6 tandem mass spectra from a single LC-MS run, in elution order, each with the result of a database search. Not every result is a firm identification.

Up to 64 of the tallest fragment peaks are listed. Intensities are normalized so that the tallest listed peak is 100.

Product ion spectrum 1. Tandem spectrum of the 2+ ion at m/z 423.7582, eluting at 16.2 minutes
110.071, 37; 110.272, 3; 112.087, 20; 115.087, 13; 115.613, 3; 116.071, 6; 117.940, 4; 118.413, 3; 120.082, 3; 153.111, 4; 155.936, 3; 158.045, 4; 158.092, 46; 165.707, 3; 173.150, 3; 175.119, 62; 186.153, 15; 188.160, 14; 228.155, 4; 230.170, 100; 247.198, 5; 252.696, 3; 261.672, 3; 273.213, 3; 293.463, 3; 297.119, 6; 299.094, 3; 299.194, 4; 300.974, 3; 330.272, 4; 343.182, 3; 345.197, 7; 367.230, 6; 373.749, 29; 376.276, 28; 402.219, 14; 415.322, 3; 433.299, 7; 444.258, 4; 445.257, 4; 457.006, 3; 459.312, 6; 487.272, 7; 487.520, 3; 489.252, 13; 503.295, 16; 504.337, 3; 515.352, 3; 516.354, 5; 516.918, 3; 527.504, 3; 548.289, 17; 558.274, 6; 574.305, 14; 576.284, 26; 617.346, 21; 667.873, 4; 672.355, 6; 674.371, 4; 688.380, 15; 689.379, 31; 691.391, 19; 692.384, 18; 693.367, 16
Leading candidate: unknown

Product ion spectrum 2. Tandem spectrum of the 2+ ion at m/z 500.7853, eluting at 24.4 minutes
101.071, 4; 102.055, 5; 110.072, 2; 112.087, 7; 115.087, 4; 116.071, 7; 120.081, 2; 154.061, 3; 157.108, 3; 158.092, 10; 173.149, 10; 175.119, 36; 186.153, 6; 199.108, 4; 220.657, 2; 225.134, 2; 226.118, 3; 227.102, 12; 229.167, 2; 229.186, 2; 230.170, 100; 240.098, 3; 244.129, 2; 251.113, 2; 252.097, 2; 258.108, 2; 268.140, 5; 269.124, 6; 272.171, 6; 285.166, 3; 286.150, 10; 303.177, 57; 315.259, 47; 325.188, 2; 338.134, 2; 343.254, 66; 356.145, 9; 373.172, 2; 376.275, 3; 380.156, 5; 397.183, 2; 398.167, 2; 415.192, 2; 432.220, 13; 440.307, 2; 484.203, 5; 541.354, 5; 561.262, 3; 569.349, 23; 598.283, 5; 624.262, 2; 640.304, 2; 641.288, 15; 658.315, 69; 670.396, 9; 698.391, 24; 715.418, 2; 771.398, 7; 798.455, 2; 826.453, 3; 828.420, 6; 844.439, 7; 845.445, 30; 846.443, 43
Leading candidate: no reliable match

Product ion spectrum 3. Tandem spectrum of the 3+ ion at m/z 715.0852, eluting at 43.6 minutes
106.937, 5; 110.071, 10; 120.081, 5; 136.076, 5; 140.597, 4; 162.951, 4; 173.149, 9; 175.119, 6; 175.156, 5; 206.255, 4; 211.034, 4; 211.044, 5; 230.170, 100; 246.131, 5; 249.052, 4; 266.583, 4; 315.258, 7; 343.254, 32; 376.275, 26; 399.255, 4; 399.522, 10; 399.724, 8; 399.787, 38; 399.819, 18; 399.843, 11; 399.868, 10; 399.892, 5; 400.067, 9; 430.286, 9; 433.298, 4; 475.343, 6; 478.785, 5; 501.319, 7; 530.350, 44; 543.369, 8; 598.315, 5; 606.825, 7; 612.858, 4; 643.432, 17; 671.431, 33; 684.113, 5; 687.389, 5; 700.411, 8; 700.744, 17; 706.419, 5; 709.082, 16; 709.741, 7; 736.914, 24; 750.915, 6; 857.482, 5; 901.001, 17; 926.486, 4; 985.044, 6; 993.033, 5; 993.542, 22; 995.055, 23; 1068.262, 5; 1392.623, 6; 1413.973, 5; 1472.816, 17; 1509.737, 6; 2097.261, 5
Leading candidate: (tmt)-LSLQPTSGETTRLPGK(tmt) (fairly high, 95%)
Chemical formula: C88[13C]8H165N23[15N]2O29 | Precursor mass error: -3.6 ppm | From protein: Pro-interleukin-16 (Il16, A0A8I6AF93)
Peaks accounted for: 230.17 -> tag ion; 530.35 -> y3+; 671.43 -> b4+; 343.25 -> b1+; 376.28 -> y1+; 736.91 -> y12++; 643.43 -> y4+; 901.00 -> y15++; 1472.82 -> y12+; 709.08 -> prec-H2O+++; 430.29 -> b2+; 543.37 -> b3+; 315.26 -> a1+; 501.32 -> y7++; 750.92 -> b12++; 857.48 -> y14++; 433.30 -> y2+

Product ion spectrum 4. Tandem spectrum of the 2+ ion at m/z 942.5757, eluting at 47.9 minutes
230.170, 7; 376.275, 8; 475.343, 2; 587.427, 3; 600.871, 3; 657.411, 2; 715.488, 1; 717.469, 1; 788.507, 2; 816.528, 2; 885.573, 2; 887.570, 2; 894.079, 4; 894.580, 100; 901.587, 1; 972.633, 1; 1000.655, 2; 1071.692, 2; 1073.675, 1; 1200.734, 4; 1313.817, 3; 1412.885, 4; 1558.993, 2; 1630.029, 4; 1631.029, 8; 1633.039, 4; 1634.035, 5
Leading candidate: unknown

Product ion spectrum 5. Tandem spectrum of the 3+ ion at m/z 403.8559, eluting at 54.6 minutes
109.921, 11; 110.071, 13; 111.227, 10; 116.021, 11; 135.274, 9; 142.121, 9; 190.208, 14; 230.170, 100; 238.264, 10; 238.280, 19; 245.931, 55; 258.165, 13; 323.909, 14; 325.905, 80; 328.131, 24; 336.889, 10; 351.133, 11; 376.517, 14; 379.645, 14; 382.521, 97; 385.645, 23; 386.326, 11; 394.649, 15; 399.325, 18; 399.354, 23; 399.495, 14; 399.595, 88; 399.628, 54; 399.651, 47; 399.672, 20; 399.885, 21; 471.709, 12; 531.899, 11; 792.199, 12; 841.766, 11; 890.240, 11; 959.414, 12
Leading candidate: not identified

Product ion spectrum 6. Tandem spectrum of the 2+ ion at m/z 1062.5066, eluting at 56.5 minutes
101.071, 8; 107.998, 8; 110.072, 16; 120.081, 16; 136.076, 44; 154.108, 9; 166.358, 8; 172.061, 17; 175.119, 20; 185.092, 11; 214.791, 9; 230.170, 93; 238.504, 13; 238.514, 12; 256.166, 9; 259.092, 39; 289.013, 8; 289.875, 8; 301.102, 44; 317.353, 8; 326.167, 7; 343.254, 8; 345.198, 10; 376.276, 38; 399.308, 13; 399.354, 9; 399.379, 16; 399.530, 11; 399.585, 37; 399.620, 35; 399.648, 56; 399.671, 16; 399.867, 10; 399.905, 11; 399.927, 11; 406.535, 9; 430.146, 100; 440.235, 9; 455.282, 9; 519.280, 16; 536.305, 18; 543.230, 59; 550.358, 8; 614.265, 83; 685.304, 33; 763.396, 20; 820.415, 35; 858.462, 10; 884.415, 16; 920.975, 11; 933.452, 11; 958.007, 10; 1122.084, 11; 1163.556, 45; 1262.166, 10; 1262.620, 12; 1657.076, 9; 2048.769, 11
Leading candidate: unknown

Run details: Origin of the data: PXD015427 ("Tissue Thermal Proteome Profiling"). Taxon: Rattus norvegicus. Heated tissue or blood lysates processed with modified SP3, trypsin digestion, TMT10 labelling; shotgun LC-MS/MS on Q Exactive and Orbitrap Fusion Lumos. The protease used was trypsin. Fragmented using HCD.